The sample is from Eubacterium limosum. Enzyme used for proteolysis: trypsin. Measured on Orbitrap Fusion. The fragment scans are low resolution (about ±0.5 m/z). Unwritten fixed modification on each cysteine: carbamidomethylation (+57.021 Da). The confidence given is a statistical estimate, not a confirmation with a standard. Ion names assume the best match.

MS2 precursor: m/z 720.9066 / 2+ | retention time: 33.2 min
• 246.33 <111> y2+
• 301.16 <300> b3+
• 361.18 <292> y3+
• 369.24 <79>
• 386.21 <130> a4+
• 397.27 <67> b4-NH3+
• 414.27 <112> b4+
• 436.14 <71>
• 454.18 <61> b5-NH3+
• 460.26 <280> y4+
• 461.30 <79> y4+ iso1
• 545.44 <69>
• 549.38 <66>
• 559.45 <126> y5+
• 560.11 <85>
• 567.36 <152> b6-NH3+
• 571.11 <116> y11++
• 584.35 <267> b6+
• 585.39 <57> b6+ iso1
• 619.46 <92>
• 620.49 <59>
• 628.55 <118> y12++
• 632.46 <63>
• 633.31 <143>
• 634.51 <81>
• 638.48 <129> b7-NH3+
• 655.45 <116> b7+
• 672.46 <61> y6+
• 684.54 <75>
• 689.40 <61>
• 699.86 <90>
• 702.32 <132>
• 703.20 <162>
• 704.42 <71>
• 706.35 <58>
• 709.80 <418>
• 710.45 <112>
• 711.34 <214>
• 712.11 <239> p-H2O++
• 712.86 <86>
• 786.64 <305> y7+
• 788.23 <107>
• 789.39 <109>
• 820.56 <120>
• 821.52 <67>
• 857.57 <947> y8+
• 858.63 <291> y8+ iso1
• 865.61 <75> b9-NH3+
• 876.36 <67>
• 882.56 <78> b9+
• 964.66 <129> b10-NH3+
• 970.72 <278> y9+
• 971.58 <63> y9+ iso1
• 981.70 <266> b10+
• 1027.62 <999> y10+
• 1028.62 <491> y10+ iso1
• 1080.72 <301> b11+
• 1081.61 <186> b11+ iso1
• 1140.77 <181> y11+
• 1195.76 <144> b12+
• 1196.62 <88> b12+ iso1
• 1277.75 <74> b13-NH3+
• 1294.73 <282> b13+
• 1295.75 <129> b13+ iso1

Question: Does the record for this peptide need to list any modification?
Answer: No.

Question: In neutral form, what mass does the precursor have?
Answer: Neutral mass = 2 × (m/z − 1.00728) = 1439.799 Da.

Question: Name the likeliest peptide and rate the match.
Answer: ANDIGIANLVVDVK (confidence 99%)

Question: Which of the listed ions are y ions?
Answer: y2, y3, y4, y5, y6, y7, y8, y9, y10, y11 and y12.

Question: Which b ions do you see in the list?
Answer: b3, b4, b6, b7, b9, b10, b11, b12 and b13.